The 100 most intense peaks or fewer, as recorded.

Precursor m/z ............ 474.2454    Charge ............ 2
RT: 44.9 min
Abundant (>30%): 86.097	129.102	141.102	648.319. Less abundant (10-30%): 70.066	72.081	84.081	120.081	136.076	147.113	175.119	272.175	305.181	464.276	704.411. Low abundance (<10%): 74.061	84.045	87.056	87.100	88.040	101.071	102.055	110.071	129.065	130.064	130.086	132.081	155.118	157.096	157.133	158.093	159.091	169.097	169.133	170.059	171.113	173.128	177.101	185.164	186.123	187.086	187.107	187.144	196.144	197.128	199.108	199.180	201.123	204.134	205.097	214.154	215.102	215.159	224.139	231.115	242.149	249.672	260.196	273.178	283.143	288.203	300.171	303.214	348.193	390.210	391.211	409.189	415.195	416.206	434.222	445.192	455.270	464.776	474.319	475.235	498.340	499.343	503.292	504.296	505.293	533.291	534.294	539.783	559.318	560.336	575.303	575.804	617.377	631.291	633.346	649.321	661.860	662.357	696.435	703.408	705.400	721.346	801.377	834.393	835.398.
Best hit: LWDVETGK - 99%
Chemical formula: C43H66N10O14 | Calculated mass: 946.4760 Da | Cleavages seen: 7 of 7 | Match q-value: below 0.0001 | Neutral mass: 946.476 Da
Fragment ions: 147.113 [y1]; 204.134 [y2]; 305.181 [y3]; 434.222 [y4]; 533.291 [y5]; 648.319 [y6]; 834.393 [y7]; 300.171 [b2]; 415.195 [b3]; 801.377 [b7]; 129.102 [y1-H2O]; 130.086 [y1-NH3]; 186.123 [y2-H2O]; 187.107 [y2-NH3]; 631.291 [y6-NH3]; 409.189 [y7-NH3++]; 272.175 [a2]; 445.192 [int DVET]; 72.081 [V immonium]; 74.061 [T immonium]; 84.045 [E-H2O immonium]; 84.081 [K-NH3 immonium]; 86.097 [L/I immonium]; 88.040 [D immonium]; 102.055 [E immonium]; 159.091 [W immonium]; 87.100 [L/I immonium 13C]; 273.178 [a2 13C]; 534.294 [y5 13C]; 649.321 [y6 13C]; 835.398 [y7 13C]

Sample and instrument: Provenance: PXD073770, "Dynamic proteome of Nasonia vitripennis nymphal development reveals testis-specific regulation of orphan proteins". Sample organism: Nasonia vitripennis. The protease here was trypsin. The mass spectrometer was Q Exactive HF.